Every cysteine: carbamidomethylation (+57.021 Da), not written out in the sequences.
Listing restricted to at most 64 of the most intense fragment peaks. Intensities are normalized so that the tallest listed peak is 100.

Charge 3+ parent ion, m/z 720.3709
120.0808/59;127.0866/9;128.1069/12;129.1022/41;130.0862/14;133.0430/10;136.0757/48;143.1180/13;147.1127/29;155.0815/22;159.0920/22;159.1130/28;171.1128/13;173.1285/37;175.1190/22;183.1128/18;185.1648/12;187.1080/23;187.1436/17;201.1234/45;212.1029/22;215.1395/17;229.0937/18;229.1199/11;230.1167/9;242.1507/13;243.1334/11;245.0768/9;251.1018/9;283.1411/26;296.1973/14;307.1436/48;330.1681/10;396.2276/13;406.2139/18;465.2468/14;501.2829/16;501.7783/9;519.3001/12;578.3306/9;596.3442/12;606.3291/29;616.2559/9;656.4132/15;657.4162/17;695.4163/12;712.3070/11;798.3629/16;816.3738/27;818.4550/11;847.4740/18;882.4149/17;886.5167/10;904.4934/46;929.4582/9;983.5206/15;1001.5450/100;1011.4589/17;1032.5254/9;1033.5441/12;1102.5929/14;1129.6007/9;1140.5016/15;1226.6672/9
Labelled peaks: 147.1127 is y1 +K, 307.1436 is y2 +C, 406.2139 is y3 +V, 519.3001 is y4 +L, 606.3291 is y5 +S, 847.4740 is y8 +GAL, 904.4934 is y9 +G, 1001.5450 is y10 +P, 1102.5929 is y11 +T, 201.1234 is b2 +VT, 816.3738 is b9, 929.4582 is b10 +L, 129.1022 is y1-H2O, 130.0862 is y1-NH3, 501.2829 is y4-H2O, 183.1128 is b2-H2O, 296.1973 is b3-H2O, 798.3629 is b9-H2O, 173.1285 is a2, 127.0866 is int(PG-CO), 143.1180 is int(GL-CO), 155.0815 is int(PG), 171.1128 is int(GL), 187.1436 is int(TL-CO), 212.1029 is int(PGG), 215.1395 is int(TL), 229.1199 is int(LD), 242.1507 is int(LQ), 245.0768 is int(DE), 283.1411 is int(PGGA), 330.1681 is int(TLD), 396.2276 is int(PGGAL), 133.0430 is Imm-C(cam)
Call: VTLDESGGGLQTPGGALSLVCK (confidence 0.99)
PTMs: only the fixed ones | Chemical formula: C91H155N25O33S | Error: -1.4 ppm | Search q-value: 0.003 | Cleavage: one end was not made by the enzyme

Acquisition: Protease: trypsin. The spectra come from Q Exactive HF, and fragmentation was by HCD.